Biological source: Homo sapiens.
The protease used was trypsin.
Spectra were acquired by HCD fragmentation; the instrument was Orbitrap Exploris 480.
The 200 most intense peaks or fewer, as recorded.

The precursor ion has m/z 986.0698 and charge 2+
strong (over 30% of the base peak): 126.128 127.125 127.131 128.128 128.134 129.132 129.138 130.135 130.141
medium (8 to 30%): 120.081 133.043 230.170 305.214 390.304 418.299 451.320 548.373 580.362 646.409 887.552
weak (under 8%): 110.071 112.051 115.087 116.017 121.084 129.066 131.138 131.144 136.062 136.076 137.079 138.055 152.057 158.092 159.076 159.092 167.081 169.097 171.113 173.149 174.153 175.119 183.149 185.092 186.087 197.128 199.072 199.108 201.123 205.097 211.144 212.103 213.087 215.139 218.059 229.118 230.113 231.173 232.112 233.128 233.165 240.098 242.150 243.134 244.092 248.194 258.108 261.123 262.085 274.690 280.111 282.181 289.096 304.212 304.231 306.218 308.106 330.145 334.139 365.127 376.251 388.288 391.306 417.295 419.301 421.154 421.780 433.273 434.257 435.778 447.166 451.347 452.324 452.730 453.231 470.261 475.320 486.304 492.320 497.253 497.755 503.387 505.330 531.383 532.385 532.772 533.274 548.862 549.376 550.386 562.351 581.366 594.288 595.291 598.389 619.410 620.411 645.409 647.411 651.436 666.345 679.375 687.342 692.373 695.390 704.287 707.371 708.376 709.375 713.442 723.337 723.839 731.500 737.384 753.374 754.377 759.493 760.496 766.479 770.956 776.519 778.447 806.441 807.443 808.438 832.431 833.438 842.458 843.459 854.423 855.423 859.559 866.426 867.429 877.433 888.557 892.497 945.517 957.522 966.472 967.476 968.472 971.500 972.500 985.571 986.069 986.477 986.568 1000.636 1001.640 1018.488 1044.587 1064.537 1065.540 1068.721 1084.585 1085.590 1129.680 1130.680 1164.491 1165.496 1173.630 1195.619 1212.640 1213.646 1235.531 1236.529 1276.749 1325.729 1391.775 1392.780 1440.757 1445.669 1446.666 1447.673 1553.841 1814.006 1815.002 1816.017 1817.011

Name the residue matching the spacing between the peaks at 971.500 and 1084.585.
Gap of 113.085 observed, consistent with residue mass 113.084 for leucine or isoleucine (L/I).

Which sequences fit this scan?
[TMTpro]-ILDLQLEFDEK[TMTpro]
Posterior probability: 0.99
Runners-up: none found

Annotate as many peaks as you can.
  120.08 imm. F
  121.08 imm. F M+1
  126.13 tag reporter
  127.13 tag reporter
  127.13 tag reporter
  128.13 tag reporter
  128.13 tag reporter
  129.13 tag reporter
  129.14 tag reporter
  130.14 tag reporter
  130.14 tag reporter
  131.14 tag reporter
  131.14 tag reporter
  305.21 tag ion
  306.22 tag ion M+1
  390.30 a1
  391.31 a1 M+1
  418.30 b1
  419.30 b1 M+1
  451.32 y1
  452.32 y1 M+1
  470.26 int. LDLQ
  503.39 a2
  531.38 b2
  532.39 b2 M+1
  562.35 y2-H2O
  580.36 y2
  581.37 y2 M+1
  646.41 b3
  647.41 b3 M+1
  695.39 y3
  731.50 a4
  759.49 b4
  760.50 b4 M+1
  842.46 y4
  843.46 y4 M+1
  859.56 a5
  887.55 b5
  888.56 b5 M+1
  971.50 y5
  972.50 y5 M+1
  986.07 precursor++
  986.57 precursor++ M+1
  1000.64 b6
  1001.64 b6 M+1
  1084.59 y6
  1085.59 y6 M+1
  1129.68 b7
  1130.68 b7 M+1
  1195.62 y7-NH3
  1212.64 y7
  1213.65 y7 M+1
  1276.75 b8
  1325.73 y8
  1391.78 b9
  1392.78 b9 M+1
  1440.76 y9
  1553.84 y10

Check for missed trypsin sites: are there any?
Zero.

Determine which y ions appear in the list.
y1, y2, y3, y4, y5, y6, y7, y8, y9 and y10.